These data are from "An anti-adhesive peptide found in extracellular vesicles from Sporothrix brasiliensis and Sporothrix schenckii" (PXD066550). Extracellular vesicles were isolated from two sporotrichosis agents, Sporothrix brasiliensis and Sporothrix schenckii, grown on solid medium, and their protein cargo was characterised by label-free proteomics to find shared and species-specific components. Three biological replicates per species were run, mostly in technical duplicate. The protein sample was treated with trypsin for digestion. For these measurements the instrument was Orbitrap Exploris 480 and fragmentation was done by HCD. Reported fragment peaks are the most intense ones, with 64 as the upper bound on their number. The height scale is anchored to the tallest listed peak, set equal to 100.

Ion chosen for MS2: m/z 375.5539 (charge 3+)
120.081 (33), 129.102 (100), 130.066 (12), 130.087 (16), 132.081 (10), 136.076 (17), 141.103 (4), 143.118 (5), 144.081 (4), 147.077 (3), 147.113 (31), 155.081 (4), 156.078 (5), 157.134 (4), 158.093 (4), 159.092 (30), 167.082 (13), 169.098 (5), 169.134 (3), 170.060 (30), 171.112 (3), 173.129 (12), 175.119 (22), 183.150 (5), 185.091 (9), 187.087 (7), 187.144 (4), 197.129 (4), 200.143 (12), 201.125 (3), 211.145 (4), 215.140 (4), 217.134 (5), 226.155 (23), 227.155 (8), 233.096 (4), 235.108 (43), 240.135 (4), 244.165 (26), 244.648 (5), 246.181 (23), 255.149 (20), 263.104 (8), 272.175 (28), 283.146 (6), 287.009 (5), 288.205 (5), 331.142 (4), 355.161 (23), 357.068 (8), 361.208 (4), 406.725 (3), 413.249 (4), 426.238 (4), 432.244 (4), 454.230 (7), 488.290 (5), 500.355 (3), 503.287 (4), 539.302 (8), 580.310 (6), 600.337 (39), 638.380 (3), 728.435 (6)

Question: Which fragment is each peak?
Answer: 129.10 y1-H2O, 130.09 y1-NH3, 147.11 y1, 159.09 imm. W, 240.14 int. PAA, 246.18 y2, 272.18 a2, 355.16 int. PAAD, 361.21 y3, 413.25 y8 2+, 432.24 y4, 454.23 int. PAADV, 503.29 y5, 580.31 int. PKPAAD, 600.34 y6, 728.44 y7

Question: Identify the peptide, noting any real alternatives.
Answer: WLPKPAADVK - 0.99

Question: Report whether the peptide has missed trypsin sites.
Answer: No, none.

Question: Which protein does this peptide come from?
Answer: NADH-cytochrome b5 reductase (CBR1, A0ABP0ARJ3, Sporothrix eucalyptigena), residues 263 to 272 (other genes whose proteins hold it: 1).

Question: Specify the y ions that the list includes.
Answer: y1, y2, y3, y4, y5, y6, y7 and y8.